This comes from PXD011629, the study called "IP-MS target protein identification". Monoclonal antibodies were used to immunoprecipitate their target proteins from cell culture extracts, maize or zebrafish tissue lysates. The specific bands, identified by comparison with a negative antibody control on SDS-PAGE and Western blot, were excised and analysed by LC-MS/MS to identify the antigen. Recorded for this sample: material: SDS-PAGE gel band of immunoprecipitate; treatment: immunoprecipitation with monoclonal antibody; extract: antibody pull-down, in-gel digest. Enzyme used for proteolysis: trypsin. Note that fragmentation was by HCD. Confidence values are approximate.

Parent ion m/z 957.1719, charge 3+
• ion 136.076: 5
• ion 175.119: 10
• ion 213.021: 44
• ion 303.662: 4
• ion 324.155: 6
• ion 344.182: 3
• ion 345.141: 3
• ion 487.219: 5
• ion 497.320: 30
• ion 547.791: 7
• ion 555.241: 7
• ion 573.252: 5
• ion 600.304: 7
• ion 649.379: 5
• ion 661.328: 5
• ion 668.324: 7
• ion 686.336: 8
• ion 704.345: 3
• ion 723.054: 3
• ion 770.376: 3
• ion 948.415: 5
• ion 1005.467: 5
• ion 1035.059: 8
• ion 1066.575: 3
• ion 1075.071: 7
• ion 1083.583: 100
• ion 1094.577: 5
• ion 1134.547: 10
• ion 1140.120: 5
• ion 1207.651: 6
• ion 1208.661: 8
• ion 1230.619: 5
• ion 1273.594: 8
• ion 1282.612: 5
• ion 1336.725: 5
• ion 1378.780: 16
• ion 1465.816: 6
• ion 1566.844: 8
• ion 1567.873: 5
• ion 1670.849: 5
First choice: ATSTTELPPEYLTSPLSQQSQLPPKR
Conf.: fairly high
Close rivals: none
Modifications: none
Chemical formula: C126H205N33O43
Calculated mass: 2868.4869 Da
Mass error: +2.4 ppm
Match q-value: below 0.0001
Measured neutral mass: 2868.494 Da
Residues whose order the peaks leave open: A1-E6, P9-L12, P15-L22, P23-K25
Explained peaks: 136.076 [imm Y], 175.119 [y1], 324.155 [int. PPE], 344.182 [int. TEL], 487.219 [int. PPEY], 497.320 [y4], 573.252 [b6-H2O], 600.304 [int. PPEYL], 686.336 [b7-H2O], 704.345 [b7], 1035.059 [y18²⁺], 1075.071 [y19-NH3²⁺], 1083.583 [y19²⁺], 1140.120 [y20²⁺], 1378.780 [y12], 1465.816 [y13], 1566.844 [y14]